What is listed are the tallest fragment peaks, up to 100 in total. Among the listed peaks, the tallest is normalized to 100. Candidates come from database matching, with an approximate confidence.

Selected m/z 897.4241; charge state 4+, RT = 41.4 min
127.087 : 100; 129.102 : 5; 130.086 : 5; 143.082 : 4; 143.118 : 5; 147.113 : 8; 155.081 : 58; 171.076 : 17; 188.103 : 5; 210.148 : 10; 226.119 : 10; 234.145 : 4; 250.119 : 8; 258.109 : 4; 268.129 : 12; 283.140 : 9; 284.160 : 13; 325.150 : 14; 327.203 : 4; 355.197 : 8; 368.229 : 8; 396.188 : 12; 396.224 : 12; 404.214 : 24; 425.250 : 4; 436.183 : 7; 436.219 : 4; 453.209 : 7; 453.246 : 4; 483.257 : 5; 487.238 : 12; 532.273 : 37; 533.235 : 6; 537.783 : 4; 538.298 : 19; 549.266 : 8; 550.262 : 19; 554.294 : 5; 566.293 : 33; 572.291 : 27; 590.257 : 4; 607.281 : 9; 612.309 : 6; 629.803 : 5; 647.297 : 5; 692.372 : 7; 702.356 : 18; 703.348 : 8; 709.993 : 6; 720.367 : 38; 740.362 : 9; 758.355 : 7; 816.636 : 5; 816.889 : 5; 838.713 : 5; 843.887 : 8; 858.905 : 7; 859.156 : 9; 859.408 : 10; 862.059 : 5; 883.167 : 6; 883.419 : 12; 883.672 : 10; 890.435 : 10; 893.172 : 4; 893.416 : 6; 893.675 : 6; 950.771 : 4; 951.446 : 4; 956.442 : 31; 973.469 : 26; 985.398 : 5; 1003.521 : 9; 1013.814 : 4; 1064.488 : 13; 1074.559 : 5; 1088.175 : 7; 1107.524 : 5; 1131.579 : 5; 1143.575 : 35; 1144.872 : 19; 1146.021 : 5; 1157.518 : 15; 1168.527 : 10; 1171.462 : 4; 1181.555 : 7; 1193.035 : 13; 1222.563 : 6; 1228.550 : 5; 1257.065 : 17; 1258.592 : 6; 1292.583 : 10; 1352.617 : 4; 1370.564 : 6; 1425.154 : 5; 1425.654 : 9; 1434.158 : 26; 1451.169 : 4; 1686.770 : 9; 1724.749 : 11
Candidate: GPP[+15.9949]GPQGLP[+15.9949]GLAGTAGEP[+15.9949]GRDGNPGSDGLP[+15.9949]GRDGSP[+15.9949]GGK (10%); else GPP[+15.9949]GPQGLP[+15.9949]GLAGTAGEP[+15.9949]GRDGNP[+15.9949]GSDGLP[+15.9949]GRDGSPGGK (10%); else GPP[+15.9949]GPQGLP[+15.9949]GLAGTAGEP[+15.9949]GRDGNP[+15.9949]GSDGLPGRDGSP[+15.9949]GGK (10%); else GPP[+15.9949]GPQGLP[+15.9949]GLAGTAGEPGRDGNP[+15.9949]GSDGLP[+15.9949]GRDGSP[+15.9949]GGK (10%); else something unlisted (60%)
Observed mass: 3585.667 Da
Fragment ions for the first candidate: a2 (127.087), y1-H2O (129.102), y1-NH3 (130.086), int P[+15.9949]G-CO (143.082), y1 (147.113), b2 (155.081), int P[+15.9949]G (171.076), int PQ (226.119), b3-H2O (250.119), int AGE (258.109), b3 (268.129), int GPQ (283.140), int GLP[+15.9949] (284.160), b4 (325.150), int P[+15.9949]GLA (355.197), int P[+15.9949]GPQ (396.188), int PQGL (396.224), int P[+15.9949]GPQG (453.209), b6-NH3 (533.235), b6 (550.262), int P[+15.9949]GPQGL (566.293), b7-NH3 (590.257), b7 (607.281), a8 (692.372), b8-H2O (702.356), b8 (720.367), y37^4 (858.905), y37^4 iso1 (859.156), y37^4 iso2 (859.408), y28^3 (862.059), y38^4 (883.167), y38^4 iso1 (883.419), y38^4 iso2 (883.672), b10 (890.435), precursor-NH3^4 (893.172), precursor-NH3^4 iso1 (893.416), precursor-NH3^4 iso2 (893.675), y31^3 (956.442), b11 (1003.521), b12 (1074.559), y35^3 (1088.175), b13 (1131.579), y37^3 (1144.872), y26^2 (1228.550), y27^2 (1257.065), y28^2 (1292.583), y31-H2O^2 (1425.154), y31-NH3^2 (1425.654), y31^2 (1434.158)

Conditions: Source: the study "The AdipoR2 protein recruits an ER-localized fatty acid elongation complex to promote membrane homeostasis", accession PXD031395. Species listed for the study: Caenorhabditis elegans and Homo sapiens. Sample conditions: material: whole worms; extract: anti-HA immunoprecipitate; method: Q Exactive HF, HCD. Protein digestion was performed with trypsin. MS/MS fragmentation: HCD.